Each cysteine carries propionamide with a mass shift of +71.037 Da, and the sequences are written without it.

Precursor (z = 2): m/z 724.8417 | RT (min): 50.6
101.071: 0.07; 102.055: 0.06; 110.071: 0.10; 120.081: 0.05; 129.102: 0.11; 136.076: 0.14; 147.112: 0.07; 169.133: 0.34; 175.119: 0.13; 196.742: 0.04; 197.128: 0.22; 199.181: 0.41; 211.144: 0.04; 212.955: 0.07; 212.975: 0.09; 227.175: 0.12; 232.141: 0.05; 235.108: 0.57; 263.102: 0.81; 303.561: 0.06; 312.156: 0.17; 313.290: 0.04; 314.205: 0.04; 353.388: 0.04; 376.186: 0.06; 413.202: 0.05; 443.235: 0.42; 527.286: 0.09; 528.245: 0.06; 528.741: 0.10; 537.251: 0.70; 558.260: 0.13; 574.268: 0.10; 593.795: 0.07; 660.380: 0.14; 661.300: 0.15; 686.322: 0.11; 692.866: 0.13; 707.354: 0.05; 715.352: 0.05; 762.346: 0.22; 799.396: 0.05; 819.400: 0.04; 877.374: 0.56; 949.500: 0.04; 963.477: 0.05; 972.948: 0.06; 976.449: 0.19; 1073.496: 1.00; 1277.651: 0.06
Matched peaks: 120.081 is imm. F | 169.133 is int PV-CO | 175.119 is y1 | 197.128 is int PV | 211.144 is int LP | 232.141 is y2 | 235.108 is a2 | 263.102 is b2 | 312.156 is int PVD | 376.186 is b3 | 413.202 is int PVDT | 528.245 is y10-H2O++ | 528.741 is y10-NH3++ | 537.251 is y10++ | 574.268 is y5 | 593.795 is y11++ | 661.300 is y6 | 762.346 is y7 | 877.374 is y8 | 976.449 is y9 | 1073.496 is y10
Hits:
* DFLPVDTSNNNGR: near certain, 99%
Formula: C60H93N19O23; Theoretical neutral mass: 1447.6692 Da; Precursor mass error: -0.2 ppm; Matched intensity: 66%; Backbone bonds with an ion: 9 of 12; Species: Bos taurus; Stretches of unproven order: D1-F2

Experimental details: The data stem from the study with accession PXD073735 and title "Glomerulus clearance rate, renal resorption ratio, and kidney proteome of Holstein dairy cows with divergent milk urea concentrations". The sample originates from Bos taurus. Sample details: strain: German Holstein; material: kidney cortex and medulla; medium: total mixed ration, 15% crude protein. Protein cleavage by trypsin. Measurements were performed with Q Exactive HF as the instrument.